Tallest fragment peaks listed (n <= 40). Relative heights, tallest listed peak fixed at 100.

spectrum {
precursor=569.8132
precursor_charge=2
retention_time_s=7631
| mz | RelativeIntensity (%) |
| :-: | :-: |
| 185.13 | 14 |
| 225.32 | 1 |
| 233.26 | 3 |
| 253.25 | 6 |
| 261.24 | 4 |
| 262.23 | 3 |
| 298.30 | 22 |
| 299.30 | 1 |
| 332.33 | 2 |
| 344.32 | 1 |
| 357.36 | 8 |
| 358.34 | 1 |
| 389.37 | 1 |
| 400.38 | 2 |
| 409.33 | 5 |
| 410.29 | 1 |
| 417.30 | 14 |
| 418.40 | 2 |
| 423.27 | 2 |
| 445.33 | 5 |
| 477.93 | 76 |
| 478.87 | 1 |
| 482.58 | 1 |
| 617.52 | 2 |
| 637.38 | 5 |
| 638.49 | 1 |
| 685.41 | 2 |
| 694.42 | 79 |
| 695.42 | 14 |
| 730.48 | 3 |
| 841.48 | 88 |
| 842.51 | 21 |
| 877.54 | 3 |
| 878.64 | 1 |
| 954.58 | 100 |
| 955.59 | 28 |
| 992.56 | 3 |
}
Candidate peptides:
1) AILFGDLFDK (confidence 99%)
Modifications: none; Elemental formula: C55H83N11O15; Error: +4.2 ppm; Backbone bonds with an ion: 7 of 9; Neutral mass: 1137.612 Da
Assignments: y8 at 954.58, y7 at 841.48, y6 at 694.42, y8²⁺ at 477.93, y8 13C at 955.59, b3 at 298.30, y7 13C at 842.51, y6 13C at 695.42, a4 at 417.30, b2 at 185.13, b4 at 445.33, y3 at 409.33, y5 at 637.38, b8 at 877.54, b7 at 730.48, b9 at 992.56, y2 at 262.23, y5 13C at 638.49, b8 13C at 878.64, y3 13C at 410.29

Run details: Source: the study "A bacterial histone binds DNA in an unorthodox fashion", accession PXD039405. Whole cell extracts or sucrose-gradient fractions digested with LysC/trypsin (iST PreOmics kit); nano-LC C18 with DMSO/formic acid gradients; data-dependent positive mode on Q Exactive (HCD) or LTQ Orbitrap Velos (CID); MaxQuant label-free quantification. Recorded for this sample: organism: Bdellovibrio bacteriovorus; material: cells; extract: sucrose gradient top fraction (soluble cytosolic proteins); method: LTQ Orbitrap Velos, CID, 120 min stepped gradient. Digested with trypsin. Fragmentation method: CID. Low-resolution MS/MS; allow 0.5 m/z on fragment masses.